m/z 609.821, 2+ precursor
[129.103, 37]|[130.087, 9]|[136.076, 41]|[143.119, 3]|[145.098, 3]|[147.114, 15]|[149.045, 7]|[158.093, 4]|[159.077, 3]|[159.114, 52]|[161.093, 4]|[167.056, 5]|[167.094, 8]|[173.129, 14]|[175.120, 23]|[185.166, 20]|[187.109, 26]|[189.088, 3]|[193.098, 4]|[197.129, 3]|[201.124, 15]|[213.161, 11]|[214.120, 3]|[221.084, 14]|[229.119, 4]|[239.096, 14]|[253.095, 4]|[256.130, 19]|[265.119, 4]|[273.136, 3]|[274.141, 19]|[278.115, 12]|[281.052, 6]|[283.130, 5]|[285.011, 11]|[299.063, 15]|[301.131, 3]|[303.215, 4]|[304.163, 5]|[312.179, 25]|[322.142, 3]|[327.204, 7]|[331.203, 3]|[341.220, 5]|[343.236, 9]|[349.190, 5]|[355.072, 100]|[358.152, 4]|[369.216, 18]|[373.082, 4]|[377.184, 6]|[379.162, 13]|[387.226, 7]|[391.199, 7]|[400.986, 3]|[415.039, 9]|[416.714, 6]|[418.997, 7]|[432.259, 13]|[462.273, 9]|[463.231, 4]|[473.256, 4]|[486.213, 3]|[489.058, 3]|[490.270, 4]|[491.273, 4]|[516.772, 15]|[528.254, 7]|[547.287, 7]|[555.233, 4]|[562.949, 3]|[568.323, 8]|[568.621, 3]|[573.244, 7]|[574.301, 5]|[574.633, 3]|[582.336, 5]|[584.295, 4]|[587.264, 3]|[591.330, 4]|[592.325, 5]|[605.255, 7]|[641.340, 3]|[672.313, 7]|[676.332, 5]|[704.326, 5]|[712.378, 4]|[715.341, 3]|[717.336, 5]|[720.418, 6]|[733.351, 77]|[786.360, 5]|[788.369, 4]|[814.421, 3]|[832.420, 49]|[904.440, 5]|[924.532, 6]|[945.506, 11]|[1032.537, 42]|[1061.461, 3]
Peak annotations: y6 (733.351), a2 (159.114), y7 (832.420), y9 (1032.537), y1-18 (129.103), b2 (187.109), b3 (274.141), b3-18 (256.130), b4-18 (369.216), y1 (147.114), y9^2+ (516.772), y3 (432.259), y8 (945.506), y1-17 (130.087), b10-17^2+ (528.254), b4 (387.226), y4 (547.287), y7^2+ (416.714), y5 (676.332), y8^2+ (473.256), y2 (303.215), y6-18 (715.341)
Proposed sequence: SVSLVGEDERK
Assignment confidence: high, 99%
Modified residues: none; Theoretical neutral mass: 1217.6252 Da; Explained intensity: 41%; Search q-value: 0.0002; Source protein: Probable ATP-dependent RNA helicase DDX27 (DDX27, Q96GQ7); Position in protein: 532-542; Organism: Homo sapiens; Measured neutral mass: 1217.627 Da

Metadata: Species: Homo sapiens. Conditions of this sample: strain: HSkMC; material: skeletal muscle cells; genotype: overexpression of Flag-tagged cFeimin; treatment: adenoviral infection; bait Flag-cFeimin; time: 48 h differentiation; extract: anti-Flag (DYKDDDK) agarose pull-down; fraction: gel region 50-75 kDa. Proteolysis was carried out with trypsin. Spectra were acquired by HCD fragmentation; the instrument was Orbitrap Fusion.